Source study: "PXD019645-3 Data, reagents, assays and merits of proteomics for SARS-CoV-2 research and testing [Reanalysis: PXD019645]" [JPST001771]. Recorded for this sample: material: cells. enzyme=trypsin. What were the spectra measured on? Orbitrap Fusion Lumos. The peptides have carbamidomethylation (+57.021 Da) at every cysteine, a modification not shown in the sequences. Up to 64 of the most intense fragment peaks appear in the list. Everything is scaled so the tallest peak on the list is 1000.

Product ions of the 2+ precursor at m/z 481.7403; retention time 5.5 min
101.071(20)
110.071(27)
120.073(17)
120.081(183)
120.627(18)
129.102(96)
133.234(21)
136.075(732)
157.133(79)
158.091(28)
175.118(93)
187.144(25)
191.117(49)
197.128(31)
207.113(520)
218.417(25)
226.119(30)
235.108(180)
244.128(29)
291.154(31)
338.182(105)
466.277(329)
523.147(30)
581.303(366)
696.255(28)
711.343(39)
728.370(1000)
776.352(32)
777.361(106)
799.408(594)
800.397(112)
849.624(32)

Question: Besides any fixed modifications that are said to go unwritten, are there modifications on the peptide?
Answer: The answer is no.

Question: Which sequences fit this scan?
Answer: YAFDKYR (prob. 99%)

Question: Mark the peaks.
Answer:
- 120.081: immonium F
- 136.075: immonium Y
- 158.091: y1-NH3
- 175.118: y1
- 207.113: a2
- 235.108: b2
- 244.128: int. DK
- 291.154: y4++
- 338.182: y2
- 466.277: y3
- 581.303: y4
- 711.343: y5-NH3
- 728.370: y5
- 799.408: y6

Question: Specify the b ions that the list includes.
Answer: b2.